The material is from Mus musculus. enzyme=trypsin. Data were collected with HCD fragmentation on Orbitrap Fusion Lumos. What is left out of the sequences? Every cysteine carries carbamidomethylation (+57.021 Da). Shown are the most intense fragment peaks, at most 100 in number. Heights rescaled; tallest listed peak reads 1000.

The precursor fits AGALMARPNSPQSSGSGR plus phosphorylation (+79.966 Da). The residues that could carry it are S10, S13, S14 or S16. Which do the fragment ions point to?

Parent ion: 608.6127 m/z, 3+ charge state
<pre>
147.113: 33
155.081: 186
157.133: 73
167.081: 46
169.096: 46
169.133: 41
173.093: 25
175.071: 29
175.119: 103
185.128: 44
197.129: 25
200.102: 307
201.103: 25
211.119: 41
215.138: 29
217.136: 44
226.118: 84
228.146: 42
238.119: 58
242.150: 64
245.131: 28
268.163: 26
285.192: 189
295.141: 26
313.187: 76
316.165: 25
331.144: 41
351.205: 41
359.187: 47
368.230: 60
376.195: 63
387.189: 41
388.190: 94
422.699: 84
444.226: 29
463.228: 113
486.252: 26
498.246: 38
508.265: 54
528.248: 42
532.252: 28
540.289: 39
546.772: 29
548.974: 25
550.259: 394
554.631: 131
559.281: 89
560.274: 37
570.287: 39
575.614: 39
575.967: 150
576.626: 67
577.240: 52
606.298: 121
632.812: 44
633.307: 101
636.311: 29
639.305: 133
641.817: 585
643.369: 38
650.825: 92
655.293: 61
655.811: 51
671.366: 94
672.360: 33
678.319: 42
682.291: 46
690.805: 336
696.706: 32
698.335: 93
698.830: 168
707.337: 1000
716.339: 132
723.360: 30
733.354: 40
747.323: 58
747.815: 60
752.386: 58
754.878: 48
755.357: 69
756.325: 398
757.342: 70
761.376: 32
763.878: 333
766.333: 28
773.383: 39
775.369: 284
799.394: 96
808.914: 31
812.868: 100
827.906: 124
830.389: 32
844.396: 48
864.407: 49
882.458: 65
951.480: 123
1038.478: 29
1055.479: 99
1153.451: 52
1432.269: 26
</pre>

With the modification at S10, the peptide reads AGALMARPNS[Phospho]PQSSGSGR. The modification must be on S10, not on S13, to fit y8^2 at 388.190, y6 at 550.259 and y8 at 775.369. Ion evidence (y5 at 463.228, y6 at 550.259 and y8 at 775.369) fits S10, not S14. y5 at 463.228, y6 at 550.259 and y8 at 775.369: consistent with S10, not with S16.

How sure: 99%
Matched peaks:
int(AL-CO): 157.133
int(SS): 175.071
y1: 175.119
int(AL): 185.128
b3: 200.102
int(LM-CO): 217.136
int(PQ): 226.118
int(AR): 228.146
int(GAL): 242.150
int(LM): 245.131
a4: 285.192
b4: 313.187
y7-NH3^2: 331.144
int(MAR): 359.187
y4: 376.195
y8^2: 388.190
y9-H3PO4^2: 422.699
b5: 444.226
y5: 463.228
y11-H3PO4^2: 528.248
y6-H2O: 532.252
y6: 550.259
y11^2: 577.240
y12-H3PO4^2: 606.298
y13-H3PO4^2: 641.817
a7: 643.369
y12^2: 655.293
b7: 671.366
y7: 678.319
y13-NH3^2: 682.291
y13^2: 690.805
y14-H3PO4^2: 707.337
y14-H2O^2: 747.323
y14-NH3^2: 747.815
y14^2: 756.325
y15-H3PO4^2: 763.878
y8: 775.369
y16-H3PO4^2: 799.394
y15^2: 812.868
y17-H3PO4^2: 827.906
y9-H3PO4: 844.396
b9: 882.458
b10-H3PO4: 951.480
y11-H3PO4: 1055.479
y11: 1153.451